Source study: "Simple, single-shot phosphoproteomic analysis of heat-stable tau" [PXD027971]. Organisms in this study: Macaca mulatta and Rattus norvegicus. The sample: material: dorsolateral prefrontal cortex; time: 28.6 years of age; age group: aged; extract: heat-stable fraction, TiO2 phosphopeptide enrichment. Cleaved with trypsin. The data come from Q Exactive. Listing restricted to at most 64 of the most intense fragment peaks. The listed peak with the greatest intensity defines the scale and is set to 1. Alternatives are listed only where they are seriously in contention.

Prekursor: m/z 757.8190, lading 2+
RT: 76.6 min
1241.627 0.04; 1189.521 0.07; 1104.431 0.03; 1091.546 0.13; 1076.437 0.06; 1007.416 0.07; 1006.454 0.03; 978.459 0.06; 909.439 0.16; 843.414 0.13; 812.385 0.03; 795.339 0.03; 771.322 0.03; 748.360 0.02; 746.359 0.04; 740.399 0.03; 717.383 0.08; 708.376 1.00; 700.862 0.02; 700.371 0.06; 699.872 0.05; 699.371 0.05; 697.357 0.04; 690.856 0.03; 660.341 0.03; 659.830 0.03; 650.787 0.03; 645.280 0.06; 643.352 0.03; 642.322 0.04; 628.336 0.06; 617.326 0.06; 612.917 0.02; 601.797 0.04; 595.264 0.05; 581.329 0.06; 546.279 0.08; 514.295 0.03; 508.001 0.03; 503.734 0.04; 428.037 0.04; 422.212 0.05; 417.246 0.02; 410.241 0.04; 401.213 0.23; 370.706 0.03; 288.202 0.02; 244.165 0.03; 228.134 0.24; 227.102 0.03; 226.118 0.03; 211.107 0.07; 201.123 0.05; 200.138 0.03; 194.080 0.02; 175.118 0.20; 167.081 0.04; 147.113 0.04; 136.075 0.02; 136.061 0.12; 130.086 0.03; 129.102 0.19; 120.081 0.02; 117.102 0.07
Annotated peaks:
175.118	y1 +R
401.213	y3 +PE
514.295	y4 +L
628.336	y6 +GG
795.339	y7 +S[Phospho]
1007.416	y9 +PD
228.134	b2 +VQ
697.357	y7-H3PO4
812.385	y8-H3PO4
909.439	y9-H3PO4
1076.437	y10-H3PO4
1189.521	y11-H3PO4
595.264	y11-H3PO4++
211.107	b2-NH3
410.241	b4-H3PO4
200.138	a2
Best hit: VQIS[Phospho]PDS[Phospho]GGLPER (near certain, 99%)
Explained intensity: 31% | Measured neutral mass: 1513.623 Da